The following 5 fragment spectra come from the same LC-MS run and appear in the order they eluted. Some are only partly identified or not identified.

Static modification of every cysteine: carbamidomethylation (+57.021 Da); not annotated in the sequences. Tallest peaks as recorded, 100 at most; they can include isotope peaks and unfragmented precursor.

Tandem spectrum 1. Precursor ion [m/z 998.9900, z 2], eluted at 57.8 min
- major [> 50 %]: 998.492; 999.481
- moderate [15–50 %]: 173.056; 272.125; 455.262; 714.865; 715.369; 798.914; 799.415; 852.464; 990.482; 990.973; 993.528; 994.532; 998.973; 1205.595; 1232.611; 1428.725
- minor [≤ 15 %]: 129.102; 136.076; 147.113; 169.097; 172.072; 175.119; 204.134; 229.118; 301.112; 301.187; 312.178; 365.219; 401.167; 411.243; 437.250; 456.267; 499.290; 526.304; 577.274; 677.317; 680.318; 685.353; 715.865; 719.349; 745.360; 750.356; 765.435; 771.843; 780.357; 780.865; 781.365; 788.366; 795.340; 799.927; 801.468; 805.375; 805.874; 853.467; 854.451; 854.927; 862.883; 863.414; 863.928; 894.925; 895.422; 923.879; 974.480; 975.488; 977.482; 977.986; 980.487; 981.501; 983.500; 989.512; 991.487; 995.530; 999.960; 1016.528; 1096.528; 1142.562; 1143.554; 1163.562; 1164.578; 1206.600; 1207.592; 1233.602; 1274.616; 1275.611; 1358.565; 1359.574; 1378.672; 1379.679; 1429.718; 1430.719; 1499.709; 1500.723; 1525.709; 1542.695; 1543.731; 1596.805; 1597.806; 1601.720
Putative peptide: [Carbamyl]-EVEPAPVGGEHPSAAAPGPGK (high)
Assignments:
y1-18 129.102
y1 147.113
int PA 169.097
b1 173.056
y2 204.134
int VE 229.118
b2 272.125
y3 301.187
int PAPV 365.219
b3 401.167
y5 455.262
y5+i 456.267
y6 526.304
int PVGGEH 577.274
y16^2 714.865
y16^2+i 715.369
y16^2+2i 715.865
y18^2 798.914
y18^2+i 799.415
y10 852.464
y10+i 853.467
y19-17^2 854.927
y11 989.512
precursor-17^2 990.482
y14 1232.611
y16 1428.725
y16+i 1429.718
y16+2i 1430.719
y18 1596.805
y18+i 1597.806

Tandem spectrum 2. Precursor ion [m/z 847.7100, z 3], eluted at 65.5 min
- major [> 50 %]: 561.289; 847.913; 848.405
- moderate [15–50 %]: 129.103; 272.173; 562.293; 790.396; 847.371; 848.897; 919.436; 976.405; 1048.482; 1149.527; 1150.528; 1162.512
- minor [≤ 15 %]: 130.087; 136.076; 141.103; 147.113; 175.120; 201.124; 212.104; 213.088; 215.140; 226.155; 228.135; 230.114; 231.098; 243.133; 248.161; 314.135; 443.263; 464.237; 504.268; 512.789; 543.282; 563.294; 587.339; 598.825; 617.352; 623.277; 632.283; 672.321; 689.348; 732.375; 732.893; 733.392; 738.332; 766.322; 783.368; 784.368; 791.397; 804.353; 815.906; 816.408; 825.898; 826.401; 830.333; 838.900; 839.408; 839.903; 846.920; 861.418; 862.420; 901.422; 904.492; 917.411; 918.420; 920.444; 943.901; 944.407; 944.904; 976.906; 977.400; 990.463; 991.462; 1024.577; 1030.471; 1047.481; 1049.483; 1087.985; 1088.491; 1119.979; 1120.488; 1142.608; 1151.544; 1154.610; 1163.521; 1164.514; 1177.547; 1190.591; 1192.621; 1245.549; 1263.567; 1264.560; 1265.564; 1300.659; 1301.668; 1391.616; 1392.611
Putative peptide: KPFMLDEEGDTQTEETQPSETK isolated at M+1 (low); or KPFMLDEEGDTQ[Deamidated]TEETQPSETK (very low)
Assignments (first sequence):
y1-18 129.103
y1-17 130.087
y1 147.113
int TQ-18 212.104
int TE-18 213.088
b2 226.155
int TQ 230.114
int TE 231.098
y2 248.161
int PSE 314.135
y4 464.237
b4 504.268
y5-18 543.282
y5 561.289
y5+i 562.293
y5+2i 563.294
b5 617.352
b11-18^2 623.277
b11^2 632.283
y6-17 672.321
y6 689.348
b6 732.375
y7 790.396
y7+i 791.397
b7 861.418
b7+i 862.420
y8-18 901.422
y8 919.436
y8+i 920.444
b8 990.463
b8+i 991.462
b9 1047.481
y9 1048.482
y9+i 1049.483
y10 1149.527
y10+i 1150.528
b10 1162.512
b10+i 1163.521
b11-18 1245.549
b11 1263.567
b11+i 1264.560
b11+2i 1265.564
b12 1391.616
b12+i 1392.611

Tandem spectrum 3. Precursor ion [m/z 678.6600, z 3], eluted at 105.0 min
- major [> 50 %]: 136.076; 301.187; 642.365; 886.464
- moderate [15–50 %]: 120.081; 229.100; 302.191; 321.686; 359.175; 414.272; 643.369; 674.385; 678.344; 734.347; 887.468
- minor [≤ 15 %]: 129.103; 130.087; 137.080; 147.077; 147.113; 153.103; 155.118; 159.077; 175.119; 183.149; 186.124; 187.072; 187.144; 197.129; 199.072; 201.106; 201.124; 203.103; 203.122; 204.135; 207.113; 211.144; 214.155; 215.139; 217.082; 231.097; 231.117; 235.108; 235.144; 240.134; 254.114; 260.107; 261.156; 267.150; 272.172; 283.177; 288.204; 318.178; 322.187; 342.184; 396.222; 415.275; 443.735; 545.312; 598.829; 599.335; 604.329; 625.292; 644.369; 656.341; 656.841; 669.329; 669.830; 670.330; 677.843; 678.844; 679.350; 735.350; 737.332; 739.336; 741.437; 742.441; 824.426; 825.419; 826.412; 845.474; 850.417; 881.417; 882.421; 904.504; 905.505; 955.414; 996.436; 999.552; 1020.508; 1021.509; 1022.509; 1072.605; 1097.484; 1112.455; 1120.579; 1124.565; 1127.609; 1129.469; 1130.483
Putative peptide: SSPLGQNDNSEYVPMLPGK isolated at M+1 (fairly high)
Assignments:
y1-18 129.103
y1-17 130.087
Imm-Y 136.076
Imm-Y+i 137.080
a2 147.077
y1 147.113
y2-18 186.124
y2 204.135
b3-18 254.114
y3-18 283.177
y3 301.187
y3+i 302.191
y6^2 321.686
y6^2+i 322.187
int PML 342.184
int PLGQ 396.222
y4 414.272
y4+i 415.275
y5 545.312
int PLGQND 625.292
y6 642.365
y6+i 643.369
y6+2i 644.369
y7 741.437
y7+i 742.441
y8 904.504
y8+i 905.505
b11-17 1112.455
y10 1120.579
b11 1129.469

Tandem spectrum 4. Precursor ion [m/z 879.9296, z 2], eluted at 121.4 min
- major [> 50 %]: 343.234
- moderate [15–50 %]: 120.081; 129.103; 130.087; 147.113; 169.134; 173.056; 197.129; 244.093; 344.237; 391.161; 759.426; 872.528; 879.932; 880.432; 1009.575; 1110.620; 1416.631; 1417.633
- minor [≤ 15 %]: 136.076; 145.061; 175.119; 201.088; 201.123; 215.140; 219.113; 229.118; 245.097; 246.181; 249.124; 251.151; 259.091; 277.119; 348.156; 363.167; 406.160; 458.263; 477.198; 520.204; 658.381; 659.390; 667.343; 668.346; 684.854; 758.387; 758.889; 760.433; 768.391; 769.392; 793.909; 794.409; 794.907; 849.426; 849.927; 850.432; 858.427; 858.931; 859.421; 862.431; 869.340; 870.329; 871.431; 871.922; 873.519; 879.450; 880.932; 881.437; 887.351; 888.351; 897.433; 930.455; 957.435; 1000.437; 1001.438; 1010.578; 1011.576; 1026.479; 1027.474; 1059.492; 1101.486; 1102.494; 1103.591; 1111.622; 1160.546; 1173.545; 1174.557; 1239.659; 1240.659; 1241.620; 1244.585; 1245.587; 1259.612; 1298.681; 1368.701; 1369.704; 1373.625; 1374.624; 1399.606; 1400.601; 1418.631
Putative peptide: [Carbamyl]-EAFEETHLTSLDPVK (high)
Assignments:
Imm-F 120.081
y1-18 129.103
y1-17 130.087
a1 145.061
y1 147.113
int PV-28 169.134
b1 173.056
int PV 197.129
int SL 201.123
int LT 215.140
int AF 219.113
int LD 229.118
b2 244.093
b2+i 245.097
y2 246.181
int FE-28 249.124
int HL 251.151
int EE 259.091
int FE 277.119
y3 343.234
y3+i 344.237
int AFE 348.156
a3 363.167
b3 391.161
int FEE 406.160
y4 458.263
int AFEE 477.198
b4 520.204
y6 658.381
y6+i 659.390
y12^2 684.854
y13^2 758.387
y13^2+i 758.889
y7 759.426
y7+i 760.433
y14^2 793.909
y14^2+i 794.409
y14^2+2i 794.907
b7-18 869.340
precursor^2 879.932
precursor^2+i 880.432
precursor^2+2i 880.932
precursor^2+3i 881.437
b7 887.351
b7+i 888.351
b8 1000.437
b8+i 1001.438
y9 1009.575
y9+i 1010.578
y9+2i 1011.576
b9 1101.486
b9+i 1102.494
y10 1110.620
y10+i 1111.622
y11 1239.659
y11+i 1240.659
y12 1368.701
y12+i 1369.704
b12 1416.631
b12+i 1417.633
b12+2i 1418.631

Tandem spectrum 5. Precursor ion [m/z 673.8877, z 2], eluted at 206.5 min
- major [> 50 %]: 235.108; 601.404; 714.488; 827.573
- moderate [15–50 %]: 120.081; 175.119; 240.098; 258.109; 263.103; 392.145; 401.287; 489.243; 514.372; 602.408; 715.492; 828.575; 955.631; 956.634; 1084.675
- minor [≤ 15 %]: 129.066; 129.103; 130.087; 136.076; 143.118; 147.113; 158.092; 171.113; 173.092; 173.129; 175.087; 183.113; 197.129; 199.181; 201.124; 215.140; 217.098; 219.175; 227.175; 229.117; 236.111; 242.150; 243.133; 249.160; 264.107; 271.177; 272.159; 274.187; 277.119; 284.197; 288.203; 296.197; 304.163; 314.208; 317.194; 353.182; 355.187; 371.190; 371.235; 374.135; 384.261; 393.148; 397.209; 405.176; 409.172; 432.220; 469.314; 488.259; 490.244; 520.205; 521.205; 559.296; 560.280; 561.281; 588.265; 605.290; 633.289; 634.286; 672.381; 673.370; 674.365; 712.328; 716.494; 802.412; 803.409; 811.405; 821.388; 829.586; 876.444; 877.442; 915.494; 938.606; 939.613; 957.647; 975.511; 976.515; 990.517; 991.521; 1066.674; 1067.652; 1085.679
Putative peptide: DFEQLISIILR (high)
Assignments:
Imm-F 120.081
y1-17 158.092
int IS-28 173.129
y1 175.119
int IS-18 183.113
int LI-28 199.181
int IS 201.124
int LI 227.175
a2 235.108
a2+i 236.111
int EQ-18 240.098
int QL 242.150
int EQ 258.109
b2 263.103
b2+i 264.107
y2-17 271.177
int FE 277.119
y2 288.203
int LIS-18 296.197
int LIS 314.208
b3-18 374.135
y3-17 384.261
b3 392.145
b3+i 393.148
y3 401.287
int FEQ 405.176
y8-18^2 469.314
y4 514.372
b4 520.205
b4+i 521.205
y5 601.404
y5+i 602.408
a5 605.290
b5 633.289
b5+i 634.286
y6 714.488
y6+i 715.492
y6+2i 716.494
y7 827.573
y7+i 828.575
y7+2i 829.586
y8-17 938.606
y8-17+i 939.613
y8 955.631
y8+i 956.634
y9-17 1067.652
y9 1084.675
y9+i 1085.679

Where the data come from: Organism of origin: Homo sapiens. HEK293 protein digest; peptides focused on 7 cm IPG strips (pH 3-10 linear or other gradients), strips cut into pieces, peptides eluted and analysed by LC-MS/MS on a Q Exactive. Recorded for this sample: run type: fraction series; strain: HEK293; material: cells; dose: 250 µg peptide; fraction: 02. The proteins were cleaved with trypsin. Ions fragmented via HCD.